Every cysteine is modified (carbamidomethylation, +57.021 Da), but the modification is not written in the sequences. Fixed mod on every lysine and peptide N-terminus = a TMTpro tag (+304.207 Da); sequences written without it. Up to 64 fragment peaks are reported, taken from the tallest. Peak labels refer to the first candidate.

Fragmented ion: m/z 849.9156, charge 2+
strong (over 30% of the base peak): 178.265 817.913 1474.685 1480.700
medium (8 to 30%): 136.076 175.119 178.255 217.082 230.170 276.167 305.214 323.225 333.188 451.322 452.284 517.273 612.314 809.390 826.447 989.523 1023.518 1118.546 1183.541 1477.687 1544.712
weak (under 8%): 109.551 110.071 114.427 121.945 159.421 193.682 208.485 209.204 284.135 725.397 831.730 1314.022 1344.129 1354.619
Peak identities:
y1 175.119
y2 276.167
b1 452.284
b2 612.314
b3 725.397
b4 826.447
b6 1118.546
y5-CH4SO 517.273
y9-CH4SO 1023.518
y10-CH4SO 1183.541
precursor-CH4SO^2 817.913
immonium Y 136.076
whole tag 305.214
Top hit: FCLTYEASM[Oxidation]TR
Estimated probability: 0.99
PTMs: oxidation on M9
Chemical formula: C67[13C]7H116N16[15N]2O23S2
Calculated monoisotopic mass: 1697.8078 Da
Precursor error: +5.2 ppm
Backbone bonds with an ion: 7 of 10
Order not shown by the fragments: Y5-E6, A7-M9

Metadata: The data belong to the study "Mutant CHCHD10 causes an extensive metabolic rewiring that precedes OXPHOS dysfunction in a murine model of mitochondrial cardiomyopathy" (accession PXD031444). Sample: Mus musculus. Experimental condition: material: heart. The digesting enzyme was trypsin. Note that the data were acquired on Orbitrap Fusion Lumos with HCD fragmentation.